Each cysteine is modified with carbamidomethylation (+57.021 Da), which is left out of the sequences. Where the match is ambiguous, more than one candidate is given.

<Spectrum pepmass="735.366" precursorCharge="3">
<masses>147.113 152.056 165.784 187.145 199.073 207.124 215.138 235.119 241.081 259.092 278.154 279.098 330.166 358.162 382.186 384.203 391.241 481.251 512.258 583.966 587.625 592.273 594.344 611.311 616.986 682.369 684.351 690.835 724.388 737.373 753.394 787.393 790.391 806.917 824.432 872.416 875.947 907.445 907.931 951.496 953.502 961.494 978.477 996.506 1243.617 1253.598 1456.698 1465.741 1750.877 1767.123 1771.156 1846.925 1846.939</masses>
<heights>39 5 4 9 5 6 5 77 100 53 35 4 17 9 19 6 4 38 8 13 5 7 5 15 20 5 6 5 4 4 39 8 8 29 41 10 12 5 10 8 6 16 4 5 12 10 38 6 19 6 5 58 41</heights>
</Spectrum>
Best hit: (ac)-SEVPHFVLYEHAAGYALMK
Assignment confidence: 99%
Modified residues: acetylation on the N-terminus
Formula: C103H150N24O28S
Calculated monoisotopic mass: 2203.0772 Da
Share of listed intensity explained: 71%
Cleavages seen: 13 of 18
Residues whose order the peaks leave open: S1-E2, P4-H5, V7-L8, Y9-E10, Y15-A16
Matched peaks: y1 (147.113); PH-CO internal (207.124); PH internal (235.119); b2-H2O (241.081); b2 (259.092); y2 (278.154); a3 (330.166); b3 (358.162); PHF internal (382.186); HFV internal (384.203); y3 (391.241); y9 2+ (481.251); b5 (592.273); PHFVL internal (594.344); y6 (682.369); b11 2+ (690.835); y7 (753.394); b14 2+ (790.391); y14 2+ (806.917); y8 (824.432); b16 2+ (907.445); b8 (951.496); y9 (961.494); b10 (1243.617); y11 (1253.598); y13 (1465.741); y16 (1846.925)

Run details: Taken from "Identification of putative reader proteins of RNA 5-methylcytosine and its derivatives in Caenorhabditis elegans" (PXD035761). Source species: Caenorhabditis elegans. RNA pulldown study to find proteins that read 5-methylcytosine (m5C) and its oxidised derivatives (hm5C, hm5Cm, f5C) in C. elegans. Biotinylated RNA baits carrying modified cytosines in single-strand, double-strand and loop contexts were incubated with whole-worm lysates from gravid adults, with beads-only and unmodified-C baits as controls, in biological triplicate. Recorded for this sample: material: whole worm lysate, RNA bait pulldown; time: gravid adult; medium: NGM plates with E. coli HB101. The digestion used trypsin. Instrument for these spectra: Q Exactive. The peak lists were processed by MaxQuant, which moves fragments of known charge to their 1+ m/z.